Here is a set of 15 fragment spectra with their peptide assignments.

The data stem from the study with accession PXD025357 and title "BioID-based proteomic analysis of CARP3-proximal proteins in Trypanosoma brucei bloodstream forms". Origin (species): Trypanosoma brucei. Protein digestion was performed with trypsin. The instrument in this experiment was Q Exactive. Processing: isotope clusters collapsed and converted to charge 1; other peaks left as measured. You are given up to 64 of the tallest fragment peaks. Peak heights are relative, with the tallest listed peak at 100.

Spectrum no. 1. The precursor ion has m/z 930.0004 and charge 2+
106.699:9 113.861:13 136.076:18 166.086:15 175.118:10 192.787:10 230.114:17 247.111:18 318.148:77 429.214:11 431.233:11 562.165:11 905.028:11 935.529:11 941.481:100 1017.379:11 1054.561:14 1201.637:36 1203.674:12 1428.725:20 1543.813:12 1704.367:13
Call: VM(ox)AIVQFLPMALEGPAR
Estimated confidence: high
Fragment assignments: y1 (175.118), b2 (247.111), b3 (318.148), b4 (431.233), y9 (941.481), y10 (1054.561), y11 (1201.637)

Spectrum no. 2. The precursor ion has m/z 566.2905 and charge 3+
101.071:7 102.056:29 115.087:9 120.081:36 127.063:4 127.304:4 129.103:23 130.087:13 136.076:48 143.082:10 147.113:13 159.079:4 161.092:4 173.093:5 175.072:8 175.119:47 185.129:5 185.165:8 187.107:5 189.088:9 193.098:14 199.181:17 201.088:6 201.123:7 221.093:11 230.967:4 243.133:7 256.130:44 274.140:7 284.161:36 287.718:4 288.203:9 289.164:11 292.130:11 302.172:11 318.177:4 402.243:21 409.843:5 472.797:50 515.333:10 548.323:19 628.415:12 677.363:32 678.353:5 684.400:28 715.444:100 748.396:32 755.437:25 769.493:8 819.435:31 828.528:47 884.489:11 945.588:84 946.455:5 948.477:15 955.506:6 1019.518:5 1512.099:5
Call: SSVLGYAAEAAEM(ox)ILR
Estimated confidence: very high
Fragment assignments: imm E (102.056), imm Y (136.076), b2 (175.072), y1 (175.119), b3-H2O (256.130), b3 (274.140), y2 (288.203), internal GYA (292.130), y4 (548.323), y5 (677.363), b7 (678.353), y6-CH4SO (684.400), y6 (748.396), y7-CH4SO (755.437), y7 (819.435), y8 (948.477), y9 (1019.518)

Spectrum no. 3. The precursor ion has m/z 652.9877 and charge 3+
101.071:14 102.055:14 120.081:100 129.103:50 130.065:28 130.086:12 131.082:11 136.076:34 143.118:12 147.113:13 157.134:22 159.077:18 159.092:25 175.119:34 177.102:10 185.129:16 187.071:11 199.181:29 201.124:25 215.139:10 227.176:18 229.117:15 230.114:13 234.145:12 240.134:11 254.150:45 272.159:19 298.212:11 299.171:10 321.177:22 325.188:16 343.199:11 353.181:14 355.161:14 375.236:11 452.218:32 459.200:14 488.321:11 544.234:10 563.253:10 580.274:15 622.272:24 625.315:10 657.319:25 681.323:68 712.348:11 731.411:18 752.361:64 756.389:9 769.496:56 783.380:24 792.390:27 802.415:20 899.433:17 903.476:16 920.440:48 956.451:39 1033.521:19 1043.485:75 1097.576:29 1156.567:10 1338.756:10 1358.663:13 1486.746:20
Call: GTLASGWGAISGFATQMSSK
Estimated confidence: very high
Fragment assignments: imm Q (101.071), imm F (120.081), y1-H2O (129.103), y1-NH3 (130.086), a2 (131.082), y1 (147.113), internal LA-CO (157.134), b2 (159.077), imm W (159.092), internal LA (185.129), internal IS (201.124), internal TL (215.139), internal TQ (230.114), y2 (234.145), b3-H2O (254.150), b3 (272.159), y3 (321.177), b4-H2O (325.188), b4 (343.199), y4 (452.218), y5-NH3 (563.253), y5 (580.274), y6 (681.323), b8-H2O (712.348), y7 (752.361), b9-H2O (783.380), y8 (899.433), y9 (956.451), y10 (1043.485), y11 (1156.567)

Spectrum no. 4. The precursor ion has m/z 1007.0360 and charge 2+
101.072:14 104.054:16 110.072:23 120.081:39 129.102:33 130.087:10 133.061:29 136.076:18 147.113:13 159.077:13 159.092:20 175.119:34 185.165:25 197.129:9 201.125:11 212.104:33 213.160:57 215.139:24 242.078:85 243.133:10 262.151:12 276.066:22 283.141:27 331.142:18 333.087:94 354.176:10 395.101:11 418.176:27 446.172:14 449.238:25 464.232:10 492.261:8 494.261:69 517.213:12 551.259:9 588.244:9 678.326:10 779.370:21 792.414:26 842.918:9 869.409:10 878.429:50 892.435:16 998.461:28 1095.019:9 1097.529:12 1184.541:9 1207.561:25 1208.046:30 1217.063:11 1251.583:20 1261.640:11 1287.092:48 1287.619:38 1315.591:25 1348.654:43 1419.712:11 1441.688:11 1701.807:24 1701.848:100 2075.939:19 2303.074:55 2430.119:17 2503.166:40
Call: IVVPNAASDELLLDVMSAR
Estimated confidence: high
Fragment assignments: imm M (104.054), y1 (175.119), a2 (185.165), b2 (213.160), internal PNA (283.141), internal PNAA (354.176), y4 (464.232), y6 (678.326), y16-NH3++ (842.918), y17-NH3++ (892.435), y11 (1261.640), y13 (1419.712), y16 (1701.848)

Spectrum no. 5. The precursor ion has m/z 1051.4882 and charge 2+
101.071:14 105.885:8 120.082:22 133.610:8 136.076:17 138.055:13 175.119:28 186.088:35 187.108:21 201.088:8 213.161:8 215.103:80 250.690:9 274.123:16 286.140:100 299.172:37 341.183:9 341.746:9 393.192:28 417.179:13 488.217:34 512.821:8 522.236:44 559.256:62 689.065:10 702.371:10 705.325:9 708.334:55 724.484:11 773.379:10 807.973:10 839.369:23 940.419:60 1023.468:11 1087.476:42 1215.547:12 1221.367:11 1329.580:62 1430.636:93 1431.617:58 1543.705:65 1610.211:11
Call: DVAMAALTNQFTMSVESMR
Estimated confidence: very high
Fragment assignments: imm Q (101.071), imm F (120.082), y1 (175.119), a2 (187.108), b2 (215.103), internal AMA (274.123), b3 (286.140), y3 (393.192), b4 (417.179), b5 (488.217), y4 (522.236), b6 (559.256), y6 (708.334), b8 (773.379), y7 (839.369), y8 (940.419), y9 (1087.476), y10 (1215.547), y11 (1329.580), y12 (1430.636), y13 (1543.705)

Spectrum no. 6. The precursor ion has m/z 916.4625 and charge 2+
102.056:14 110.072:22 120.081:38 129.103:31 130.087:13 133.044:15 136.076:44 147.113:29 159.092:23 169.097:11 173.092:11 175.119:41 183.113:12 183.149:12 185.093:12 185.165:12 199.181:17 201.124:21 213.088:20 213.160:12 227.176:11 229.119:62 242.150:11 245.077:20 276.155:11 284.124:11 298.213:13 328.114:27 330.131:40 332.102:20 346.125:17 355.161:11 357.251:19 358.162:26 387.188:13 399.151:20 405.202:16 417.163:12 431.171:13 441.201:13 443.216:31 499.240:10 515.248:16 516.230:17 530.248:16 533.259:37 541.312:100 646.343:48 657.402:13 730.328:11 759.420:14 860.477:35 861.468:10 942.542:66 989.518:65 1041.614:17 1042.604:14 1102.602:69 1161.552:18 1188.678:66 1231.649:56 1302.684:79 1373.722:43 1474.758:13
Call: LDETAAELETLLQEEK
Estimated confidence: very high
Fragment assignments: imm E (102.056), y1-H2O (129.103), y1-NH3 (130.087), y1 (147.113), internal TA (173.092), internal LL-CO (199.181), a2 (201.124), internal LL (227.176), b2 (229.119), internal LQ (242.150), internal DE (245.077), y2 (276.155), internal DET-H2O (328.114), internal DET (346.125), b3 (358.162), y3-H2O (387.188), y3 (405.202), internal DETA (417.163), b4-H2O (441.201), internal AELE (443.216), y4-H2O (515.248), y4-NH3 (516.230), b5 (530.248), y4 (533.259), y5 (646.343), b7 (730.328), y6 (759.420), y7 (860.477), y8 (989.518), y9 (1102.602), y10 (1231.649), y11 (1302.684), y12 (1373.722), y13 (1474.758)

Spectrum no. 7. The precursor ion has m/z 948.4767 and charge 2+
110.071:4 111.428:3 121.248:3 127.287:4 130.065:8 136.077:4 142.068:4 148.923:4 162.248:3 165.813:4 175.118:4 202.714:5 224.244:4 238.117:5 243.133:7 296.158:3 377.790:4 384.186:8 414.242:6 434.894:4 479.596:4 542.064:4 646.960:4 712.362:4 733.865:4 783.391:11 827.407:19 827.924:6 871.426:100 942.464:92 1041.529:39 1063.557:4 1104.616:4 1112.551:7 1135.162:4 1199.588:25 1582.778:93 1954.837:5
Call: LEAPGTQSAVAPSGSEAPAR
Estimated confidence: high
Fragment assignments: y1 (175.118), b2 (243.133), b3-H2O (296.158), internal PGTQ (384.186), y4 (414.242), y17-NH3++ (783.391), y18++ (827.407), y9 (871.426), y10 (942.464), y11 (1041.529), y12 (1112.551), y13 (1199.588), y17 (1582.778)

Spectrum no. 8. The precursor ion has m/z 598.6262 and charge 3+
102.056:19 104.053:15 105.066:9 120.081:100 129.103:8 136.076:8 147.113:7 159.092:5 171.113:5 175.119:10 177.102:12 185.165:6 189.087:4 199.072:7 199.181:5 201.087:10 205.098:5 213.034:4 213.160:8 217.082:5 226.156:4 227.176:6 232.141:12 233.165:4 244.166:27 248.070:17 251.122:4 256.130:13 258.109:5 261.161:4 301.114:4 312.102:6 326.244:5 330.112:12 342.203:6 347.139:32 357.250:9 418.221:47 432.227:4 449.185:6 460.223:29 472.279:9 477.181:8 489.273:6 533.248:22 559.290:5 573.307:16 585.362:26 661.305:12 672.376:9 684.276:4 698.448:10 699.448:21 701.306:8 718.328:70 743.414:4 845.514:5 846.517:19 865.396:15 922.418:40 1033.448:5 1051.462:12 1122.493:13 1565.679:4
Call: SC(cam)VIIVAEGFGQDWGR
Estimated confidence: very high
Fragment assignments: imm E (102.056), imm F (120.081), imm W (159.092), internal VA (171.113), y1 (175.119), internal GF-CO (177.102), internal VI-CO (185.165), internal II-CO (199.181), internal AE (201.087), internal GF (205.098), internal VI (213.160), internal II (227.176), y2 (232.141), b2 (248.070), internal AEG (258.109), internal GQD (301.114), internal VII (326.244), b3 (347.139), y3 (418.221), a4 (432.227), b4 (460.223), y4 (533.248), b5 (573.307), y5 (661.305), b6 (672.376), y6-NH3 (701.306), y6 (718.328), b7 (743.414), y7 (865.396), y8 (922.418), y9-H2O (1033.448), y9 (1051.462), y10 (1122.493)

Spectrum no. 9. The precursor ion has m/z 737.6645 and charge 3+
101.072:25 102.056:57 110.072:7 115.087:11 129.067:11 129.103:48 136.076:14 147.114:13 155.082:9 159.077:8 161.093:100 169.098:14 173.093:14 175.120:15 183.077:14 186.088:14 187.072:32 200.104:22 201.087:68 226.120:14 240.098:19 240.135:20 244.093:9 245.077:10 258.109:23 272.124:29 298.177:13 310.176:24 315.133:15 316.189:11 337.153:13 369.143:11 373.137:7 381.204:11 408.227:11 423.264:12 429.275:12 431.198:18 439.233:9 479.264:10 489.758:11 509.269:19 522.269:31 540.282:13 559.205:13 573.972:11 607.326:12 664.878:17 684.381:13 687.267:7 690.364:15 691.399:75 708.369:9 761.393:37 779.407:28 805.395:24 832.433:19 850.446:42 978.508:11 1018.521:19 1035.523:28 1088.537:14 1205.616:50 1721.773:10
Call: ENKPAPAAAQGAADDEQGEAEAA
Estimated confidence: high
Fragment assignments: imm Q (101.072), a1 (102.056), y2 (161.093), internal GAA (200.104), b4-H2O++ (226.120), internal APA (240.135), b2 (244.093), internal AAD (258.109), y3-H2O (272.124), internal EQG (315.133), internal DEQ (373.137), b8-H2O++ (381.204), internal PAPAA (408.227), internal PAAAQ (439.233), internal PAPAAA (479.264), b10++ (489.758), b11-H2O++ (509.269), b5-H2O (522.269), b5 (540.282), b7-H2O (690.364), b7 (708.369), b8-H2O (761.393), b8 (779.407), b9-H2O (832.433), b9 (850.446), b10 (978.508), b11 (1035.523), b12-H2O (1088.537), b18 (1721.773)

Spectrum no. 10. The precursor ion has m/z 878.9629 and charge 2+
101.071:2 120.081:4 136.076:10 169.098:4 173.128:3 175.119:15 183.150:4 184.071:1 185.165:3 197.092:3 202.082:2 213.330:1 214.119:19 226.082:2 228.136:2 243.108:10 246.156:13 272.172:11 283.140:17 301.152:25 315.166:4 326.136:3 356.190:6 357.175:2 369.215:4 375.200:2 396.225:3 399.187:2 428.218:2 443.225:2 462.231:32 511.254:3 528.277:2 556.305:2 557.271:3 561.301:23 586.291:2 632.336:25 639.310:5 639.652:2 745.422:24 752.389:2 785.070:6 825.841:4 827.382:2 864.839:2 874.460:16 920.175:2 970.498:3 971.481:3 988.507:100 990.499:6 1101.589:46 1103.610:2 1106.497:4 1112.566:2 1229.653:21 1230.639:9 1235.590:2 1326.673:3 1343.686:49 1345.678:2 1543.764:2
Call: VNSLNQINELAVSEAR
Estimated confidence: very high
Fragment assignments: imm Q (101.071), y1 (175.119), internal NS-H2O (184.071), b2-NH3 (197.092), internal NS (202.082), b2 (214.119), internal LN (228.136), internal NQ (243.108), y2 (246.156), b3-H2O (283.140), b3 (301.152), internal NSL (315.166), internal INE (357.175), y3 (375.200), b4-H2O (396.225), internal SLNQ (443.225), y4 (462.231), b5-NH3 (511.254), b5 (528.277), y5 (561.301), y6 (632.336), b6-NH3 (639.310), y7 (745.422), b7-NH3 (752.389), y8 (874.460), y9-H2O (970.498), y9-NH3 (971.481), y9 (988.507), y10 (1101.589), y11 (1229.653), y12-NH3 (1326.673), y12 (1343.686)

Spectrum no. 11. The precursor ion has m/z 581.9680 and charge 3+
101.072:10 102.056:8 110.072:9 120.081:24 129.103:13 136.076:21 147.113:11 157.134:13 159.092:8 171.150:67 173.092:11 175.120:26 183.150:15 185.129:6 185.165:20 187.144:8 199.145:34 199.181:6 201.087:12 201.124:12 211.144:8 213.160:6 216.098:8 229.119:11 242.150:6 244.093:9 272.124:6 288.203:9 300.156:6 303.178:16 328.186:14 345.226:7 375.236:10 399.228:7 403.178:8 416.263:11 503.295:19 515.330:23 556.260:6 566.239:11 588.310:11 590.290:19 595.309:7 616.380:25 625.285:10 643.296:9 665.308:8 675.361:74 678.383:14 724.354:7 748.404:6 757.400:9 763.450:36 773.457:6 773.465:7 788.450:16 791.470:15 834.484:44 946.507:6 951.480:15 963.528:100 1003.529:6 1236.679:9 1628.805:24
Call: ALDGLLQDQSLTADQR
Estimated confidence: high
Fragment assignments: imm Q (101.072), a2 (157.134), y1 (175.120), b2 (185.129), b3 (300.156), y2 (303.178), y5 (590.290)

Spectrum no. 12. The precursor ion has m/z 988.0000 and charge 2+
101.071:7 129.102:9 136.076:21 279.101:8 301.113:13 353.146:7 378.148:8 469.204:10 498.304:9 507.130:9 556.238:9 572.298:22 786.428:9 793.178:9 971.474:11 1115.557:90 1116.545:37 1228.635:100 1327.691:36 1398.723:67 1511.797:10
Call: YDGQIAVLGSSFQSFLSR
Estimated confidence: high
Fragment assignments: imm Q (101.071), imm Y (136.076), b2 (279.101), internal DGQ (301.113), y10 (1115.557), y11 (1228.635), y12 (1327.691), y13 (1398.723), y14 (1511.797)

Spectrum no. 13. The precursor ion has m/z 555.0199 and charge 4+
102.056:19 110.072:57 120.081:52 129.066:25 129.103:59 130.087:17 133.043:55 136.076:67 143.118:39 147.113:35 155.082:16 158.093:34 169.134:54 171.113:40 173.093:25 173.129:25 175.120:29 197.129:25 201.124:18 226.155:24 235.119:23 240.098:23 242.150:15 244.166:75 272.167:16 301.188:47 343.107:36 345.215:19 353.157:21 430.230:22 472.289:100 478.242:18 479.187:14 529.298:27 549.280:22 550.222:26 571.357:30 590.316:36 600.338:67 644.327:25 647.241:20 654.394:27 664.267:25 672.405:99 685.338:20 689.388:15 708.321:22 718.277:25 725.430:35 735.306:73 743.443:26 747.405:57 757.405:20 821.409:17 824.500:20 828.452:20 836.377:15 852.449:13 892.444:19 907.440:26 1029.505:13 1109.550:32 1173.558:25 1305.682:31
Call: NAPHDEAIPVSGHAITM(ox)DTPK
Estimated confidence: very high
Fragment assignments: imm E (102.056), imm H (110.072), y1-H2O (129.103), y1-NH3 (130.087), y1 (147.113), a2 (158.093), y2-H2O (226.155), y2 (244.166), y3 (345.215), internal SGHA (353.157), internal PVSGH (478.242), internal PHDE (479.187), internal PVSGHA (549.280), y6-CH4SO (644.327), b6-NH3 (647.241), b6 (664.267), y13++ (685.338), y6 (708.321), b7-NH3 (718.277), b7 (735.306), y7-CH4SO (757.405), y7 (821.409), y8-CH4SO (828.452), y8 (892.444), y9 (1029.505), y11 (1173.558), y13-CH4SO (1305.682)

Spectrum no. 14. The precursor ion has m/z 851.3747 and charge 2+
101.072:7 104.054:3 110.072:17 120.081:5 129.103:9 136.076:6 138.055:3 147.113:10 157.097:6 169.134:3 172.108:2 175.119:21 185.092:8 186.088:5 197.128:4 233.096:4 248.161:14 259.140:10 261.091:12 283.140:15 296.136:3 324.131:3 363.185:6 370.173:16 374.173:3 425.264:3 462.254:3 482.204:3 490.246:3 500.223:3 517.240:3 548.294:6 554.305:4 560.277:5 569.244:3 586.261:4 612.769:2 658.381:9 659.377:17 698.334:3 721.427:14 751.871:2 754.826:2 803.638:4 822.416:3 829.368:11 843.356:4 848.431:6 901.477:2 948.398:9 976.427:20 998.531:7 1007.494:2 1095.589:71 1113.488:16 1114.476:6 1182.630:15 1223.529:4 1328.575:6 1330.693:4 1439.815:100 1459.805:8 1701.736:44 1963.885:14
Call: MELSQHFC(cam)DELHR
Estimated confidence: very high
Fragment assignments: imm Q (101.072), imm M (104.054), imm H (110.072), imm F (120.081), y1 (175.119), a2 (233.096), b2 (261.091), b3 (374.173), y3 (425.264), internal SQHF (500.223), y4 (554.305), y9-NH3++ (612.769), y6 (829.368), y7 (976.427), y8 (1113.488), y9-H2O (1223.529), y10 (1328.575)

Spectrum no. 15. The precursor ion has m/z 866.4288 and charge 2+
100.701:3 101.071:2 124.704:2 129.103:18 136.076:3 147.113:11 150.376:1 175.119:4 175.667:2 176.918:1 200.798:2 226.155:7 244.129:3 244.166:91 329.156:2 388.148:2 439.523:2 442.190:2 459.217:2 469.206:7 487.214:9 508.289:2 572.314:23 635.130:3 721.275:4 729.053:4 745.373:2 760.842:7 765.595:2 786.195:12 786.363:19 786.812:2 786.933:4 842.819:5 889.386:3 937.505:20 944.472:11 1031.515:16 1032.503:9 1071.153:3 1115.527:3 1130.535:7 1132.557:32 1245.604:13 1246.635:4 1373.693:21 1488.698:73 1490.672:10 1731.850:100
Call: SGVDGALTSGTVDGRDPK
Estimated confidence: very high
Fragment assignments: y1-H2O (129.103), y1 (147.113), y2-H2O (226.155), b3 (244.129), y2 (244.166), internal DGR (329.156), a6 (459.217), b6-H2O (469.206), b6 (487.214), y5 (572.314), y9 (944.472), y10 (1031.515), y11-NH3 (1115.527), y11 (1132.557), b16 (1488.698), precursor (1731.850)